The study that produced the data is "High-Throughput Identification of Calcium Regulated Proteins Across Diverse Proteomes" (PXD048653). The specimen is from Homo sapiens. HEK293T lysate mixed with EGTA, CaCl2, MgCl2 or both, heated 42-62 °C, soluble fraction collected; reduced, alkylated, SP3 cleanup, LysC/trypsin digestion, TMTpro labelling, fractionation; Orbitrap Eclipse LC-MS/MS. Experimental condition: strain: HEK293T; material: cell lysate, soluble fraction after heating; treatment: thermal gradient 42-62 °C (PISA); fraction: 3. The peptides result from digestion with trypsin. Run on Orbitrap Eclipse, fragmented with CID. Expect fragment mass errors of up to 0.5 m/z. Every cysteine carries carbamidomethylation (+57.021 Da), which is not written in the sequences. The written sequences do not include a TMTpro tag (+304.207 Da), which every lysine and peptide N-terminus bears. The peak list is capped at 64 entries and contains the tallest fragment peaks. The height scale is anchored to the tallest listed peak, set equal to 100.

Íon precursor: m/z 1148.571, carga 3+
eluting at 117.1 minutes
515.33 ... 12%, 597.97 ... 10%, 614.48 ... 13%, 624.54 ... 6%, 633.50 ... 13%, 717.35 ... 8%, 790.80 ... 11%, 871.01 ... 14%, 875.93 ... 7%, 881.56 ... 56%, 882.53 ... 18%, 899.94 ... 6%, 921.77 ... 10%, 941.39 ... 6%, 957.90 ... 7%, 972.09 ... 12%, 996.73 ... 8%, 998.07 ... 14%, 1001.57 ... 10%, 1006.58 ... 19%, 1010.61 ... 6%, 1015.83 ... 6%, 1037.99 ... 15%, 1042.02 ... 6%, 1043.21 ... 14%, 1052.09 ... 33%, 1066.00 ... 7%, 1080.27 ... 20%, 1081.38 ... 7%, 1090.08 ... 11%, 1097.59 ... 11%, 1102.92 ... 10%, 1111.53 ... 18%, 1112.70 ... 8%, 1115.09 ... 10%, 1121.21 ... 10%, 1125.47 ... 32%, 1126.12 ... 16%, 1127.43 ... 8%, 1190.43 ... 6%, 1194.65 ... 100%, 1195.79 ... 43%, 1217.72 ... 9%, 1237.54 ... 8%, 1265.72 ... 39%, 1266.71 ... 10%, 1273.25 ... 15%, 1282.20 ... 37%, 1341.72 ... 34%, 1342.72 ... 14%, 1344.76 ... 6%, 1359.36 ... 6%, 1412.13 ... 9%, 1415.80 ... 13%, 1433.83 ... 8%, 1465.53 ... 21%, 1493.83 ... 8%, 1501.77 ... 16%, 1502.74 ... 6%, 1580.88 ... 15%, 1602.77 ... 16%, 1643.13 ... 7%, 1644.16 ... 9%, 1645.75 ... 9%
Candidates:
* RINPSETYPAFCTTCFPSEPGLVGPSVR (99%)
Chemical formula: C146[13C]7H236N38[15N]2O46S2
Intensity explained: 72%
Cleavages seen: 16 of 27
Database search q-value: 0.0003
From protein: Methionine--tRNA ligase, mitochondrial (MARS2, Q96GW9)
Taxon: Homo sapiens
Residues whose order the peaks leave open: R1-E6, T7-Y8, P9-A10, P20-G21, P25-R28
What each peak is:
515.33: y5+
597.97: y12++
614.48: y6+
633.50: b8++
717.35: b10++
871.01: b12++
881.56: y9+
882.53: y9+ isotope
921.77: b13++
972.09: b14++
1001.57: b6+
1010.61: y10+
1043.21: b15-H2O++
1052.09: b15++
1090.08: y20++
1097.59: y11+
1125.47: b16++
1194.65: y12+
1195.79: y12+ isotope
1217.72: b18++
1265.72: b8+
1266.71: b8+ isotope
1273.25: b19-H2O++
1282.20: b19++
1341.72: y13+
1342.72: y13+ isotope
1344.76: b9-H2O+
1359.36: b21++
1415.80: b10-H2O+ or b22++
1433.83: b10+
1465.53: b23++
1493.83: b24++
1501.77: y14+
1502.74: y14+ isotope
1580.88: b11+
1602.77: y15+